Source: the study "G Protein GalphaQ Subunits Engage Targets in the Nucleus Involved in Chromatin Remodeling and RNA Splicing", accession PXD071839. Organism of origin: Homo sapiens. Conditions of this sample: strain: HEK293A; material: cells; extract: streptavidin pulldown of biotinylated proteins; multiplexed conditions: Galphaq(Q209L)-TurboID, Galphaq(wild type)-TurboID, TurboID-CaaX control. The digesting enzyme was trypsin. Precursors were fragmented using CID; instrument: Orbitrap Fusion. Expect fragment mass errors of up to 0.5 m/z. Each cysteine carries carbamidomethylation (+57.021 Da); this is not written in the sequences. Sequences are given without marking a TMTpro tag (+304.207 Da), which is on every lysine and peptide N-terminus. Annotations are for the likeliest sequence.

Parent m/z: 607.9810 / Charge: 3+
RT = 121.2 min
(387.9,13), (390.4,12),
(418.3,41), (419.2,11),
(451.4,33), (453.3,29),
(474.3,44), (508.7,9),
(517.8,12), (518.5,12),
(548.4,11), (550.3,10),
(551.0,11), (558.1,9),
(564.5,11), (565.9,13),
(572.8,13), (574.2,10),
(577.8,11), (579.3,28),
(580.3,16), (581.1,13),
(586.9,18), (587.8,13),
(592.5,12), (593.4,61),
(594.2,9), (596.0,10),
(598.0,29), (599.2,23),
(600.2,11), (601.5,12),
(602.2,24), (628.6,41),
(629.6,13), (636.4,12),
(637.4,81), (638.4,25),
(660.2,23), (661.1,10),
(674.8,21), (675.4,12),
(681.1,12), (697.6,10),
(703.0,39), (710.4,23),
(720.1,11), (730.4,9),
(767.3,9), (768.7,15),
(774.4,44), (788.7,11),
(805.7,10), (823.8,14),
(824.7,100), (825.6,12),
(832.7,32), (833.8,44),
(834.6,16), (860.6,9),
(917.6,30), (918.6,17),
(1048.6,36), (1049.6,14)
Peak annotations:
m/z 474.3: y4
m/z 637.4: y5 +Y
m/z 774.4: y6 +H
m/z 387.9: y6++
m/z 453.3: y7++ +M
m/z 517.8: y8++ +E
m/z 598.0: y9++ +C
m/z 703.0: y11++ +PL
m/z 418.3: b1 +L
m/z 628.6: b3 +PL
m/z 917.6: b5 +CE
m/z 1048.6: b6 +M
m/z 593.4: b7++ +H
m/z 710.4: b9++ +YA
m/z 824.7: b11++ +LD
m/z 390.4: a1
m/z 419.2: b1 M+1
m/z 629.6: b3 M+1
m/z 638.4: y5 M+1
m/z 918.6: b5 M+1
m/z 1049.6: b6 M+1
Leading candidate: LPLCEMHYALDR
Confidence: 99%
Modifications: only the fixed ones; Monoisotopic mass: 1820.9238 Da; Precursor error: -1.4 ppm; Matched intensity: 53%; Backbone bonds with an ion: 9 of 11; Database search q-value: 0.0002; Taxon: Homo sapiens; Observed mass: 1820.921 Da; Residues the ladder does not order: P2-L3, L10-D11